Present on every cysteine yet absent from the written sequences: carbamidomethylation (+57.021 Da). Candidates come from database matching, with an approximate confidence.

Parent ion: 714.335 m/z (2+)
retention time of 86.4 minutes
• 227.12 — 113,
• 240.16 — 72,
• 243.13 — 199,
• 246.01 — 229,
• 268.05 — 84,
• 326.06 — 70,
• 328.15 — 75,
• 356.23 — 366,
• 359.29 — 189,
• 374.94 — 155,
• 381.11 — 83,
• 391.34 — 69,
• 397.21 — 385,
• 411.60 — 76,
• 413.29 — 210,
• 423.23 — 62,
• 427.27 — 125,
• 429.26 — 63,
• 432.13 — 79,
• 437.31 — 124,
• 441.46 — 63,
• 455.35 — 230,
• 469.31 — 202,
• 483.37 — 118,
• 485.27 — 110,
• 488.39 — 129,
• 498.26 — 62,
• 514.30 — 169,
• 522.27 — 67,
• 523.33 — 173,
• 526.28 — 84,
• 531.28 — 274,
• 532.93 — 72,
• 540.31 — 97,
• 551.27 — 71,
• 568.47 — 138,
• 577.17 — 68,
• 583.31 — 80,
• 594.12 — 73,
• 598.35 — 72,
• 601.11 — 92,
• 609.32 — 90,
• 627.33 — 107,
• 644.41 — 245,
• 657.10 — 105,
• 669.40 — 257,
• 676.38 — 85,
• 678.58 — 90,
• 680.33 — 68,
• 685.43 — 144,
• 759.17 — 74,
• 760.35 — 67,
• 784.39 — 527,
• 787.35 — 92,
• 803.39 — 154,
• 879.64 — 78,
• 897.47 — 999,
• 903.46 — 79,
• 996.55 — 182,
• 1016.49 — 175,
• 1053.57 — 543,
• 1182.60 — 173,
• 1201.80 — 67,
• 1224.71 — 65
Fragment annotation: 897.47 y8 | 1053.57 y10 | 784.39 y7 | 531.28 b5 | 669.40 y6 | 644.41 b6 | 246.01 b2 | 996.55 y9 | 1182.60 y11 | 514.30 b5-NH3 | 627.33 b6-NH3 | 903.46 b9 | 432.13 b4
What it could be:
1. NMEGVIDGSNTYK	high
Mods: none
Formula: C59H94N16O23S
Share of listed intensity explained: 40%
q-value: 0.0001
Protein match: Histidine phosphatase (Branch 2) family protein (CGC20_28605, A0A504X525)
Position in protein: 288-300
Measured neutral mass: 1426.655 Da
Residues whose order the peaks leave open: N1-M2, G8-S9, N10-K13

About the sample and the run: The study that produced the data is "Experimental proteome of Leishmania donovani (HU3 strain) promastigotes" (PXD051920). The specimen is from Leishmania donovani. Experimental condition: strain: HU3; material: promastigote cells; time: mid-logarithmic growth phase; medium: RPMI with 10% fetal bovine serum and hemin. The enzyme used for digestion was trypsin. Spectrometer: LTQ Orbitrap Velos. Fragment tolerance: 0.5 m/z.